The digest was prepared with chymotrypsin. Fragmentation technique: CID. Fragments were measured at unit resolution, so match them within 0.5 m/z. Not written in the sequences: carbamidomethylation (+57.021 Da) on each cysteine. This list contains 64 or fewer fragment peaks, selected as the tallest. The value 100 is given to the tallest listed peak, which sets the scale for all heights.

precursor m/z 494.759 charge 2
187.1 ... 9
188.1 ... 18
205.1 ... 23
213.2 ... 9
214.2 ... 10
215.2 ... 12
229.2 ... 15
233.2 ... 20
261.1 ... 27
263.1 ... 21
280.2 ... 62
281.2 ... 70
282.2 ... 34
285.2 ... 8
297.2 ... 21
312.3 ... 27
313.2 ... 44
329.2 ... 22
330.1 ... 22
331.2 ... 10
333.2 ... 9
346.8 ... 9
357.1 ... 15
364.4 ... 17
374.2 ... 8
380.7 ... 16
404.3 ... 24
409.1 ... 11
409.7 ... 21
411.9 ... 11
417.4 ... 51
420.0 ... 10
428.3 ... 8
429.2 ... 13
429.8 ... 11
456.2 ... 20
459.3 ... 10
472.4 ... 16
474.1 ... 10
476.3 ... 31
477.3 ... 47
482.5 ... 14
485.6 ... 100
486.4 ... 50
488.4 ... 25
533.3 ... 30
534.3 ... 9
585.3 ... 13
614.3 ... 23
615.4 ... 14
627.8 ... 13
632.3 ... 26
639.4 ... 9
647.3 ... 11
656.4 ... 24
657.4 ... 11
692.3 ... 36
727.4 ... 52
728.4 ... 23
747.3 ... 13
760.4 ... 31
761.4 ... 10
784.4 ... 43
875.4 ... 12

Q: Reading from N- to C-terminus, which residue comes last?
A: W, tryptophan.

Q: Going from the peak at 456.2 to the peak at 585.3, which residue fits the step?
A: A difference of 129.1 is observed; it matches glutamate (E), residue mass 129.0.

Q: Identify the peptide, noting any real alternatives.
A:
- IDQVEAKW (prob. 0.99)

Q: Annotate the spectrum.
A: 485.6 prec-H2O++ | 784.4 b7+ | 760.4 y6+ | 533.3 y4+ | 632.3 y5+ | 404.3 y3+ | 656.4 b6+ | 205.1 y1+ | 329.2 a3+ | 456.2 b4+ | 380.7 y6++ | 357.1 b3+ | 229.2 b2+ | 585.3 b5+ | 875.4 y7+ | 657.4 b6+ isotope | 761.4 y6+ isotope | 187.1 y1-H2O+ | 534.3 y4+ isotope | 333.2 y2+

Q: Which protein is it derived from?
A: Neurexin-1 (NRXN1, Q9ULB1), residues 130 to 137.